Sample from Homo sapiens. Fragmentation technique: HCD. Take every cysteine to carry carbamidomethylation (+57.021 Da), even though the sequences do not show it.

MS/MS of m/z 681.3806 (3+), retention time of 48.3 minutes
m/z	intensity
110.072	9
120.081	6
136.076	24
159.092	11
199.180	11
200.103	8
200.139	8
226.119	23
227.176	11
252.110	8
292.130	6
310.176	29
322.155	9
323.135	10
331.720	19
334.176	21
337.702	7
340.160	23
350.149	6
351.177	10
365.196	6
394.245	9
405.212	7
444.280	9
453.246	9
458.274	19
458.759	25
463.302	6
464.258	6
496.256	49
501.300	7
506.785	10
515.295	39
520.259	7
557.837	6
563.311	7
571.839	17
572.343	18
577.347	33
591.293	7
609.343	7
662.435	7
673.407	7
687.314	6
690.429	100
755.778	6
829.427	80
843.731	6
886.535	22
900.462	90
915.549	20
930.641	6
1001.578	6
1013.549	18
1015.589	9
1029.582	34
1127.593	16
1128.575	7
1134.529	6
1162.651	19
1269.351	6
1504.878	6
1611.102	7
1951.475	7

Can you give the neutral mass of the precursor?
It comes to 2041.120 Da, via (m/z − 1.00728) × 3.

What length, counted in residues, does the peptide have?
Number of residues: 17.

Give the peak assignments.
110.07 is immonium H | 136.08 is immonium Y | 159.09 is immonium W | 199.18 is a(2) | 226.12 is int PQ | 227.18 is b(2) | 252.11 is int HN | 292.13 is int AGY | 310.18 is y(2) | 322.16 is int WY-28 | 334.18 is int GYI | 340.16 is int PQN | 350.15 is int WY | 351.18 is int VHN | 365.20 is int HNL | 394.25 is b(7)^2 | 405.21 is int LAGY | 453.25 is int NLPQ | 458.27 is b(8)^2 | 463.30 is b(4) | 496.26 is y(3) | 506.79 is b(9)-17^2 | 515.30 is b(9)^2 | 520.26 is int GYIW | 571.84 is b(10)^2 | 572.34 is b(10)^2 isotope | 577.35 is b(5) | 609.34 is y(4) | 662.44 is a(6) | 673.41 is b(6)-17 | 690.43 is b(6) | 829.43 is y(6) | 900.46 is y(7) | 915.55 is b(8) | 1013.55 is y(8) | 1029.58 is b(9) | 1127.59 is y(9)

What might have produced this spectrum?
{"LLVHNLPQNLAGYIWYK": "99%"}